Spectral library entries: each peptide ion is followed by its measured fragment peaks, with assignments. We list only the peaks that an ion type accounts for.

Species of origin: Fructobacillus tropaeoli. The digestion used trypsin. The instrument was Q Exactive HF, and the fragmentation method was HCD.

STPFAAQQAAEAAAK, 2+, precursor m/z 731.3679
70.066/999 immonium P
74.060/131 immonium T
84.045/93 immonium E-18
84.081/167 immonium K-17
101.071/137 immonium Q
102.055/168 immonium E
120.081/112 immonium F
129.102/312 y1-18
130.086/134 y1-17
147.113/328 y1
161.092/176 a2
189.086/160 b2
201.123/169 y2-17
218.152/112 y2
258.145/98 a3
268.129/75 b3-18
289.186/108 y3
316.166/482 int. PFA
360.222/124 y4
387.201/199 int. PFAA
489.264/94 y5
560.304/343 y6
631.342/168 y7
Chance of being right: 99%